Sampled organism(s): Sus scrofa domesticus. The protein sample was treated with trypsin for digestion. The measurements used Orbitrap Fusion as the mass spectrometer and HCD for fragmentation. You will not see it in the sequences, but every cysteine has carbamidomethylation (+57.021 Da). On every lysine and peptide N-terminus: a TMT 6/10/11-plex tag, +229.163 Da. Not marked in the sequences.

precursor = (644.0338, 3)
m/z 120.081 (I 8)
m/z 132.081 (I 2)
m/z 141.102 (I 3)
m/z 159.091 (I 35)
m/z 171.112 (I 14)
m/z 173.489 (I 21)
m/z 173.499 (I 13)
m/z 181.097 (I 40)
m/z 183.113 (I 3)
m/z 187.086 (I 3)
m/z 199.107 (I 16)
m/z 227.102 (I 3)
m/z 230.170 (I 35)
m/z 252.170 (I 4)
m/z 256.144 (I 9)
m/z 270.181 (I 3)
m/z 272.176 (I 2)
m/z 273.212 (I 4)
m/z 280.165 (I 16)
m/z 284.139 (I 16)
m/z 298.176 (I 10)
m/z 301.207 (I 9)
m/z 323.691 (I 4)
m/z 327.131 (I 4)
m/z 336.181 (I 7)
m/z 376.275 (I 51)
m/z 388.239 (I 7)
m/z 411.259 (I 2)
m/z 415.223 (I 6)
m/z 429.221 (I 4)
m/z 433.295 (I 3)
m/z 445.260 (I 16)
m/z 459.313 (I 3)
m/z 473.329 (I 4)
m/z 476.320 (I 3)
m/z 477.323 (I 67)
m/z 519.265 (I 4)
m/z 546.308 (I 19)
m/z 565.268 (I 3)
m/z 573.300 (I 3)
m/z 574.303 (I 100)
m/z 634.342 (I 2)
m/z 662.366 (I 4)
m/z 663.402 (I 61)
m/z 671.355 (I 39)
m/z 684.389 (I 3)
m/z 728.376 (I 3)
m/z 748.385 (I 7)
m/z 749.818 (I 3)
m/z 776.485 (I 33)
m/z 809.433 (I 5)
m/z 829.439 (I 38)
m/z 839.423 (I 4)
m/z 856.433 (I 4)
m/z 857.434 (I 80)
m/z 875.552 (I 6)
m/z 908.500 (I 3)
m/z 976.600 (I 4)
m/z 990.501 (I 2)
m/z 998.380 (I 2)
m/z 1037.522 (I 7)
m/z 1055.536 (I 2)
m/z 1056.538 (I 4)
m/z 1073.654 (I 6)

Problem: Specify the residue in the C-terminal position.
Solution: Lysine, symbol K.

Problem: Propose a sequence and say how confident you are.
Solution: ASGEPWPTVLWTK, almost certain

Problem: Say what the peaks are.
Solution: 574.303 (b4) | 857.434 (b6) | 477.323 (y2) | 663.402 (y3) | 376.275 (y1) | 181.097 (int. PT-H2O) | 671.355 (b5) | 829.439 (a6) | 159.091 (imm. W) | 230.170 (tag ion) | 776.485 (y4) | 546.308 (a4) | 280.165 (int. PTV-H2O) | 284.139 (int. PW) | 199.107 (int. PT) | 445.260 (b3) | 171.112 (int. PT-CO) | 298.176 (int. PTV) | 301.207 (b1) | 256.144 (int. PW-CO) | 1037.522 (b8-H2O) | 388.239 (b2) | 875.552 (y5) | 1073.654 (y7) | 839.423 (b6-H2O) | 323.691 (y3-NH3^2) | 976.600 (y6) | 273.212 (a1) | 227.102 (int. EP) | 459.313 (y2-H2O) | 411.259 (int. PTVL) | 1055.536 (b8)

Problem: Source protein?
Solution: Titin (A0A480SN35), residues 27665 to 27677; it is shared, with other genes numbering 18.